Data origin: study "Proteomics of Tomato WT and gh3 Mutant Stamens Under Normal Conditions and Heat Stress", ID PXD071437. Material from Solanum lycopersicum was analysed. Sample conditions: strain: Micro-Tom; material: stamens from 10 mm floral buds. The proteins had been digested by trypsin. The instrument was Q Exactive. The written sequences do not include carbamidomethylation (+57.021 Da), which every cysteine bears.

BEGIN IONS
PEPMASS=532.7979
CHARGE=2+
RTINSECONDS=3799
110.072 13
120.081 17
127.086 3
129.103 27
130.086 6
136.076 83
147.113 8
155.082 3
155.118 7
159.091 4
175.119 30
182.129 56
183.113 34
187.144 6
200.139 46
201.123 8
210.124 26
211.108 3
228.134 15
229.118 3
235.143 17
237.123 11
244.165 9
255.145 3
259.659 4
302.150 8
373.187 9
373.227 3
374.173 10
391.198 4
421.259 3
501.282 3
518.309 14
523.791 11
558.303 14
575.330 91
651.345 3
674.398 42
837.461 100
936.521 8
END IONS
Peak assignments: 120.081 = imm. F, 127.086 = int GP-CO, 136.076 = imm. Y, 155.082 = int GP, 175.119 = y1, 200.139 = a2, 210.124 = b2-H2O, 211.108 = b2-NH3, 228.134 = b2, 259.659 = y4++, 302.150 = int GPF, 373.187 = b3-H2O, 374.173 = b3-NH3, 391.198 = b3, 421.259 = y3, 501.282 = y4-NH3, 518.309 = y4, 523.791 = prec-H2O++, 558.303 = y5-NH3, 575.330 = y5, 674.398 = y6, 837.461 = y7
Leading candidate: QVYVGPFVR
Probability correct: 0.99
Molecular formula: C51H77N13O12
Error: -0.2 ppm
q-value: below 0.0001
Organism: Solanum lycopersicum
Observed mass: 1063.581 Da
Order taken from the database: Q1-V2, F7-V8